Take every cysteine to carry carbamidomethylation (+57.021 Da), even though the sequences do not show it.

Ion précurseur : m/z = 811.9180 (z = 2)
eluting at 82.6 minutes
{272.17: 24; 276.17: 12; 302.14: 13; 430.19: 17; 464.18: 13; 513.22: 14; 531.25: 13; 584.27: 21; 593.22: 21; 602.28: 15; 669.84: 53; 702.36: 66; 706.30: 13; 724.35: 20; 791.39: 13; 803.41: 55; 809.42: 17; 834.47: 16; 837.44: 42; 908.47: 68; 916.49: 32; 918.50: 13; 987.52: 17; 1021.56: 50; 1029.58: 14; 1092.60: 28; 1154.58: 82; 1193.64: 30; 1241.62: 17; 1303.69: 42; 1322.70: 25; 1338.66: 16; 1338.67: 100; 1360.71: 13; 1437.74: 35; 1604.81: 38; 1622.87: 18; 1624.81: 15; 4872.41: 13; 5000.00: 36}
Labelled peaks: y6 (724.35); y7 (837.44); y8 (908.47); y9 (1021.56); y10 (1092.60); y11 (1193.64); b3 (302.14); b4 (430.19); b5 (531.25); b6 (602.28); y12-H2O (1303.69); b5-H2O (513.22); b6-H2O (584.27); parent-NH3^2+ (803.41)
Peptide: DSVQTALALDDSLFK [99%]
PTMs: none
Formula: C71H115N17O26
Bond coverage: 7 of 14
Likely also present: IAVPSPFTFTIGDTR [z=2] - y2 (276.17); y7 (809.42); y10 (1154.58); y11 (1241.62); y12 (1338.67); y13 (1437.74)

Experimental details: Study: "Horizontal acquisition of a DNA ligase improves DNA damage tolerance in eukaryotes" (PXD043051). Organism of origin: Adineta vaga. Experimental condition: material: whole animal soluble protein extract. The proteins underwent trypsin digestion. Data were collected on timsTOF Pro.